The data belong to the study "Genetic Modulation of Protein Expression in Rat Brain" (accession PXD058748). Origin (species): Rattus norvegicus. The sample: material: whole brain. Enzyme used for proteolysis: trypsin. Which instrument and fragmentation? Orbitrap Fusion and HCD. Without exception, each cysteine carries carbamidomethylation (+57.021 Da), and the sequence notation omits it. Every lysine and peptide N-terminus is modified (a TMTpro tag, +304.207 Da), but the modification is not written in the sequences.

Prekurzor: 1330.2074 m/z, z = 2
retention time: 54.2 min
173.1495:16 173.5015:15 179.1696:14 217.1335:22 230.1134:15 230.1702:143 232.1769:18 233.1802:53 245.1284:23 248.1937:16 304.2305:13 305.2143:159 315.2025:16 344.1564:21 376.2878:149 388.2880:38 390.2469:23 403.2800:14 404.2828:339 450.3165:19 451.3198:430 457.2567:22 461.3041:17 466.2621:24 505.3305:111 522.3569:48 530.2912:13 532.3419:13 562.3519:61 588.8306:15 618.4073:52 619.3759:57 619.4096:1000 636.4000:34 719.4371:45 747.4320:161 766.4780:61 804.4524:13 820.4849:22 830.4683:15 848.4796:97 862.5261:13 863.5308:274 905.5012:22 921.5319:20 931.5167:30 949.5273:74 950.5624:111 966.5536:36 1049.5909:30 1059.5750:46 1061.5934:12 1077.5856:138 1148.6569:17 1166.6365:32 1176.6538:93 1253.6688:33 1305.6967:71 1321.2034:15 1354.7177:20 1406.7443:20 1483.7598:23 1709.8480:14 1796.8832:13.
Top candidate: VTGGQTTQVETSSESPFPAK [0.99]
Modified residues: only the fixed ones | Precursor mass error: +0.2 ppm | Matched intensity: 85% | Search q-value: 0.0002 | From protein: Microtubule-associated protein 2 (Map2, P15146) | Location: 778-797 | Residues the ladder does not order: S13-E14
Annotated peaks: 217.13 int. PF-CO; 230.11 int. QT; 245.13 int. PF; 305.21 whole tag; 344.16 int. TGGQ; 376.29 a1; 404.28 b1; 451.32 y1; 505.33 b2; 522.36 y2; 562.35 b3; 619.38 b4; 619.41 y3; 719.44 a5; 747.43 b5; 766.48 y4; 820.48 a6; 830.47 b6-H2O; 848.48 b6; 863.53 y5; 921.53 a7; 931.52 b7-H2O; 949.53 b7; 950.56 y6; 1049.59 a8; 1059.58 b8-H2O; 1061.59 y7-H2O; 1077.59 b8; 1148.66 a9; 1166.64 y8; 1176.65 b9; 1253.67 y9; 1305.70 b10; 1321.20 parent-H2O^2+; 1354.72 y10; 1406.74 b11; 1483.76 y11; 1709.85 b14; 1796.88 b15